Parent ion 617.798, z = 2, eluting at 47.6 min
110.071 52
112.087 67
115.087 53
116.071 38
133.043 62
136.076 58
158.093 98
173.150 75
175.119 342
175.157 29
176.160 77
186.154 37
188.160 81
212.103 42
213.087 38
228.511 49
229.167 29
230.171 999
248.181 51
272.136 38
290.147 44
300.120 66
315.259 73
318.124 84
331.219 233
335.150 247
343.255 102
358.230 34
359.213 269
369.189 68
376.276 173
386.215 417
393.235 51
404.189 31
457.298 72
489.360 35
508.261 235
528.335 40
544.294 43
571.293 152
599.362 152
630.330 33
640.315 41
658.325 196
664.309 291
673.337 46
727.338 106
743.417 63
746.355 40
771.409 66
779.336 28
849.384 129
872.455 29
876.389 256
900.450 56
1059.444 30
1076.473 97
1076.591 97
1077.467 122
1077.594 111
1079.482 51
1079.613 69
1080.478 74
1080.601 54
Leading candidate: [TMT6plex]-EPDSIEC[Carbamidomethyl]R (high, 99%)
Elemental formula: C47[13C]4H84N13[15N]O19S
Theoretical neutral mass: 1233.5862 Da
Backbone bonds with an ion: 7 of 7
Neutral mass: 1233.581 Da
Termini: one end was not made by the enzyme
Marked peaks:
y1 175.119
y2 335.150
y5 664.309
y6 779.336
y7 876.389
b1 359.213
b3 571.293
b4 658.325
b5 771.409
b6 900.450
y1-NH3 158.093
y2-NH3 318.124
b4-H2O 640.315
a1 331.219
a4 630.330
a5 743.417
a6 872.455
internal PDS 300.120
immonium R-NH3 112.087
immonium C(cam) 133.043
whole tag 230.171

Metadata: The sample was sourced from Saccharomyces cerevisiae. Nuclei isolated with a kit, bead-beaten in urea buffer, reduced, alkylated, methanol/chloroform precipitated, trypsin digested, C18 desalted, TMT labelled and pooled; nano C18 LC, 2 h gradient, Q Exactive HF-X, HCD MS2. Sample conditions: strain: BY4743 (diploid); material: isolated nuclei. Digestion enzyme: trypsin.